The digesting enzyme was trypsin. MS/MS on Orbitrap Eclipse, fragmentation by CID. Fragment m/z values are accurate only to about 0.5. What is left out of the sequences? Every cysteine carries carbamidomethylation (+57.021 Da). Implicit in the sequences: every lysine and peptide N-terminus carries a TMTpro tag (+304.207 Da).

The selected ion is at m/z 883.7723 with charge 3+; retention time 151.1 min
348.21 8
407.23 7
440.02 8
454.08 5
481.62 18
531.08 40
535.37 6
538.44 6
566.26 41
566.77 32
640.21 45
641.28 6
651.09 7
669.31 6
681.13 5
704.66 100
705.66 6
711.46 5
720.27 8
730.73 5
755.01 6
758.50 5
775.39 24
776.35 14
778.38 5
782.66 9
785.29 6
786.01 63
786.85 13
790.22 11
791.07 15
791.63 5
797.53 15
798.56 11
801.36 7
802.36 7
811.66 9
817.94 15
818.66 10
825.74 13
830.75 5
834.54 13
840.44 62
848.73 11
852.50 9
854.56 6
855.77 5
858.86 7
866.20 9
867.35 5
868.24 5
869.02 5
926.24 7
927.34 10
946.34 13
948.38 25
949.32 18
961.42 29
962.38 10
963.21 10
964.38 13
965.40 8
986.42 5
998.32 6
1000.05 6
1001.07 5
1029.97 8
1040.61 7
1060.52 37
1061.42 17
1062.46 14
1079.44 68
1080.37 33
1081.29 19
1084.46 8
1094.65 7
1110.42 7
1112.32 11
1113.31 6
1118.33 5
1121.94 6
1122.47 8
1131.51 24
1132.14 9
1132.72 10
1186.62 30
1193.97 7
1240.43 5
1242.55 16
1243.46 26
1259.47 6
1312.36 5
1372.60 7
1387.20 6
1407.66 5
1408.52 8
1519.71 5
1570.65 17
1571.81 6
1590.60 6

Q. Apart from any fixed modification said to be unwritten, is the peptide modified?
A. The answer is no.

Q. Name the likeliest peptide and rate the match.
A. VENGAWVAFEYPDFQGQQFI (firm, 99%)

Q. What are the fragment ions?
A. y3+ at 407.23; y4+ at 535.37; b8++ at 566.26; b10++ at 704.66; y6+ at 720.27; b5+ at 775.39; b5+ iso1 at 776.35; b11++ at 786.01; b12++ at 834.54; b6+ at 961.42; b6+ iso1 at 962.38; y8-H2O+ at 964.38; b15++ at 1029.97; b7+ at 1060.52; y9+ at 1079.44; y9+ iso1 at 1080.37; b17++ at 1121.94; b8+ at 1131.51; y10+ at 1242.55; b10+ at 1407.66; b11+ at 1570.65; b11+ iso1 at 1571.81

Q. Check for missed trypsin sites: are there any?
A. Missed cleavages: none.

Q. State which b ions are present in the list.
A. b5, b6, b7, b8, b10, b11, b12, b15 and b17.

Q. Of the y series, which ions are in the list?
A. y3, y4, y6, y9 and y10.